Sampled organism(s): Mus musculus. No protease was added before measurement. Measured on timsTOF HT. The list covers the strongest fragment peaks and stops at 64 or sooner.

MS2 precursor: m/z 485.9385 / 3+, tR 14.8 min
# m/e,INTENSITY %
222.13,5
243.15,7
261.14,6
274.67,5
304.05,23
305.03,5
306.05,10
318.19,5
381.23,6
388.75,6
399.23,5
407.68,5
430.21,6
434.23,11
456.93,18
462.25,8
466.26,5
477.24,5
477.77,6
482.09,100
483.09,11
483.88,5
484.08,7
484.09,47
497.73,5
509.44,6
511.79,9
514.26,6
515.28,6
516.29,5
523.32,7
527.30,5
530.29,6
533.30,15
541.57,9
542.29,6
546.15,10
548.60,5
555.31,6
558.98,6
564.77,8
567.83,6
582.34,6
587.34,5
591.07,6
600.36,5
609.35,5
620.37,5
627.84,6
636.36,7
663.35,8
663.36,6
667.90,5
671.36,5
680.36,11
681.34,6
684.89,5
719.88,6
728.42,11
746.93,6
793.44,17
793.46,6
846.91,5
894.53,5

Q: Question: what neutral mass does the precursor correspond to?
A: 1454.794 Da = 3 × (m/z − 1.00728).

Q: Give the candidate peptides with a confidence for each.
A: SPKNVHLFVTGEK (0.99)

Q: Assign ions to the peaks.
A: {"y4": 434.23, "y5": 533.30, "y6": 680.36, "y7": 793.44, "y11++": 636.36, "y12++": 684.89, "y12+++": 456.93, "b6": 663.36, "b8++": 462.25, "b9++": 511.79, "y5-H2O": 515.28, "y11-NH3++": 627.84}